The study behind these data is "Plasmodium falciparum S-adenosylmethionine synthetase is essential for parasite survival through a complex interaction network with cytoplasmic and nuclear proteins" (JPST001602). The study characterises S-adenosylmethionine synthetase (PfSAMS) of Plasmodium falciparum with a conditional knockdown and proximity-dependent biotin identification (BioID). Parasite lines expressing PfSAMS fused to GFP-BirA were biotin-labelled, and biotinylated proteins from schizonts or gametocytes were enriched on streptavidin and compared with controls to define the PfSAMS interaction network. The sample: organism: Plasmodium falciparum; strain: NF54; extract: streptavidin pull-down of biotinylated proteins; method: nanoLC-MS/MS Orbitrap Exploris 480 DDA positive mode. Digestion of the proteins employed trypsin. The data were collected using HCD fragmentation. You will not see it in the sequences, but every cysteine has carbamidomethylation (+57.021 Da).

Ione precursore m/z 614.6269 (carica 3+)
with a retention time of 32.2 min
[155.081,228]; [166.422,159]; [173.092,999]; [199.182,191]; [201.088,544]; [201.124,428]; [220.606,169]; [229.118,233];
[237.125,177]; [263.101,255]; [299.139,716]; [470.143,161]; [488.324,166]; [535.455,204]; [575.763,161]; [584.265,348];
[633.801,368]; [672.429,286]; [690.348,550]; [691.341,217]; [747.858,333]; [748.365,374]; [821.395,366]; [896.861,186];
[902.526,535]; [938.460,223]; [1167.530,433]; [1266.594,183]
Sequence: AEFDIVNDFTREEEK
How sure: 0.90
Precursor error: +5.9 ppm
Explained intensity: 63%
Backbone bonds with an ion: 6 of 14
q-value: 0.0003
Residues the ladder does not order: A1-E2, D4-I5, N7-D8, F9-T10, R11-K15
Annotation: y5 (690.348) | y7 (938.460) | y9 (1167.530) | y9++ (584.265) | y10 (1266.594) | y10++ (633.801) | y12++ (747.858) | y13++ (821.395) | b2 (201.088) | y9-NH3++ (575.763) | a2 (173.092) | int. DI-CO (201.124) | int. DI (229.118) | int. FD (263.101) | y12++ M+1 (748.365)